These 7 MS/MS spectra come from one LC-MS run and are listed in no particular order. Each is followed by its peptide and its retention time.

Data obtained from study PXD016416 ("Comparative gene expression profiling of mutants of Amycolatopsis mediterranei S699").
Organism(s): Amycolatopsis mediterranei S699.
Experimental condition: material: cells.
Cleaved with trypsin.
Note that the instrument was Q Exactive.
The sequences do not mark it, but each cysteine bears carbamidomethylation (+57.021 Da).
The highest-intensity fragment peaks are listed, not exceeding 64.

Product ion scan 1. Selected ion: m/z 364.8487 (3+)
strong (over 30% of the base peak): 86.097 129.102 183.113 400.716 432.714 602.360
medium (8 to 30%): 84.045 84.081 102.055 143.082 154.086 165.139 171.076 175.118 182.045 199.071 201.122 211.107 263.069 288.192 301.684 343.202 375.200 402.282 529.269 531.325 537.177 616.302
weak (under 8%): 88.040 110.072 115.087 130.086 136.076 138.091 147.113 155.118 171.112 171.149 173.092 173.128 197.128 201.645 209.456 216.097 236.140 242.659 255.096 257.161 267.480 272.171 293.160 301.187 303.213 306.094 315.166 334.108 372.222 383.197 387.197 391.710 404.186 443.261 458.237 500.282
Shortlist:
1. EVDM[Oxidation]AEVKR (secure)
What each peak is: 175.118 = y1, 303.213 = y2, 402.282 = y3, 201.645 = y3++, 531.325 = y4, 602.360 = y5, 301.684 = y5++, 375.200 = y6++, 432.714 = y7++, 257.161 = y4-H2O++, 343.202 = y6-CH4SO++, 400.716 = y7-CH4SO++, 211.107 = b2-H2O, 102.055 = a1, 201.122 = a2, 334.108 = int(DM[Oxidation]A), 84.045 = imm E-H2O, 84.081 = imm K-NH3, 88.040 = imm D
Retention time: 26.9 min

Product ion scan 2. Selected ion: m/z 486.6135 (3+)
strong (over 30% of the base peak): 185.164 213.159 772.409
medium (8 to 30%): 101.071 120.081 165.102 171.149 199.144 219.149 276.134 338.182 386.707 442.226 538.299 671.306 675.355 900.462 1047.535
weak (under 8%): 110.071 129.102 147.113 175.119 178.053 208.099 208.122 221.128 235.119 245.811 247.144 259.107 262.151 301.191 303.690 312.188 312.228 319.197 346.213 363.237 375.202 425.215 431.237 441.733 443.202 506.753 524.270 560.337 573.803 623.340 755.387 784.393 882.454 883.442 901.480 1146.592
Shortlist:
1. VIVVFQPHLYSR (secure)
What each peak is: 175.119 = y1, 262.151 = y2, 425.215 = y3, 538.299 = y4, 675.355 = y5, 338.182 = y5++, 772.409 = y6, 386.707 = y6++, 900.462 = y7, 1047.535 = y8, 524.270 = y8++, 1146.592 = y9, 573.803 = y9++, 623.340 = y10++, 213.159 = b2, 312.228 = b3, 755.387 = y6-NH3, 882.454 = y7-H2O, 883.442 = y7-NH3, 441.733 = y7-H2O++, 442.226 = y7-NH3++, 185.164 = a2, 171.149 = int(VV-CO), 199.144 = int(VV), 219.149 = int(VF-CO), 235.119 = int(PH), 247.144 = int(VF), 276.134 = int(FQ), 346.213 = int(VVF), 375.202 = int(VFQ), 101.071 = imm Q, 110.071 = imm H, 120.081 = imm F
Retention time: 43.4 min

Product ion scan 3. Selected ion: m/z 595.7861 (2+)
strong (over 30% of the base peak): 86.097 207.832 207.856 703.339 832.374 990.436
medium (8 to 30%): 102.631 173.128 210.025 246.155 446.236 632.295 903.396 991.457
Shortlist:
1. LSSAEAADAEAR (secure)
What each peak is: 246.155 = y2, 446.236 = y4, 632.295 = y6, 703.339 = y7, 832.374 = y8, 990.436 = y10, 173.128 = a2, 86.097 = imm L/I
Retention time: 25.8 min

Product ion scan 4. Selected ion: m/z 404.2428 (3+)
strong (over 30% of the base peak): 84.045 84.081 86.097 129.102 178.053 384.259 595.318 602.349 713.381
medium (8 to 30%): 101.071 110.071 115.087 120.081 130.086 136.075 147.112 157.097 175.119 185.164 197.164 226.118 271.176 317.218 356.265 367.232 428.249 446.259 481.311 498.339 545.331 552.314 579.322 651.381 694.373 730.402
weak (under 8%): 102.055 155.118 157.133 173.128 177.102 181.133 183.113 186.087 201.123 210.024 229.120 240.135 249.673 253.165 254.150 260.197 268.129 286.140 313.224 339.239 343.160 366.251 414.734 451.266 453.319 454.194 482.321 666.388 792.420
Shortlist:
1. KAALPQGVEGLK (secure)
What each peak is: 147.112 = y1, 260.197 = y2, 317.218 = y3, 446.259 = y4, 545.331 = y5, 602.349 = y6, 730.402 = y7, 271.176 = b3, 384.259 = b4, 481.311 = b5, 666.388 = b7, 129.102 = y1-H2O, 130.086 = y1-NH3, 428.249 = y4-H2O, 713.381 = y7-NH3, 183.113 = b2-NH3, 253.165 = b3-H2O, 254.150 = b3-NH3, 366.251 = b4-H2O, 367.232 = b4-NH3, 356.265 = a4, 453.319 = a5, 157.097 = int(GV), 186.087 = int(QG), 201.123 = int(VE-CO), 226.118 = int(PQ), 229.120 = int(VE), 268.129 = int(GVE-H2O), 286.140 = int(GVE), 343.160 = int(GVEG), 84.045 = imm E-H2O, 84.081 = imm K-NH3, 86.097 = imm L/I, 101.071 = imm Q, 102.055 = imm E
Retention time: 40.9 min

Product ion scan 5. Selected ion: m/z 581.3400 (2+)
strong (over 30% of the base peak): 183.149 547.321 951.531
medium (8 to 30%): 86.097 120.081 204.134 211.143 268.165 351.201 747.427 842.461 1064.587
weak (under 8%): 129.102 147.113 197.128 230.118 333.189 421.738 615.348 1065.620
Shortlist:
1. PLGFSLPVFGK (secure)
What each peak is: 147.113 = y1, 204.134 = y2, 351.201 = y3, 547.321 = y5, 747.427 = y7, 951.531 = y9, 211.143 = b2, 268.165 = b3, 615.348 = b6, 129.102 = y1-H2O, 333.189 = y3-H2O, 183.149 = a2, 197.128 = int(PV), 86.097 = imm L/I, 120.081 = imm F
Retention time: 53.8 min

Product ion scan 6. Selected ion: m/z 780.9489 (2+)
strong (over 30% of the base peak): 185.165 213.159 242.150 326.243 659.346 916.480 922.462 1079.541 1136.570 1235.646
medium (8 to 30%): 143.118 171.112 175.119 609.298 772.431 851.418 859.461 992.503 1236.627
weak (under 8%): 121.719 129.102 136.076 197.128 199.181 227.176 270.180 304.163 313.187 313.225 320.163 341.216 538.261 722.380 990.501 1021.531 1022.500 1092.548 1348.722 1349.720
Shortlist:
1. VLLVGYGSIGQAVER (probable)
What each peak is: 175.119 = y1, 304.163 = y2, 659.346 = y6, 772.431 = y7, 859.461 = y8, 916.480 = y9, 1079.541 = y10, 1136.570 = y11, 1235.646 = y12, 1348.722 = y13, 213.159 = b2, 326.243 = b3, 185.165 = a2, 143.118 = int(IG-CO), 171.112 = int(IG), 199.181 = int(LL-CO), 227.176 = int(LL), 270.180 = int(LVG), 320.163 = int(VGY), 136.076 = imm Y, 1349.720 = y13 iso1
Retention time: 47.1 min

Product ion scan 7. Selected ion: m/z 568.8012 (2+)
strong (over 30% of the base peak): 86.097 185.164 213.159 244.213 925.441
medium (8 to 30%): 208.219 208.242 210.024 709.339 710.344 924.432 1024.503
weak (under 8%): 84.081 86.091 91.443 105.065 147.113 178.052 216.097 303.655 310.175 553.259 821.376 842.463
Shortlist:
1. IVSQGVNEYK (secure)
What each peak is: 147.113 = y1, 310.175 = y2, 553.259 = y4, 924.432 = y8, 213.159 = b2, 185.164 = a2, 216.097 = int(SQ), 84.081 = imm K-NH3, 86.097 = imm L/I
Retention time: 27.5 min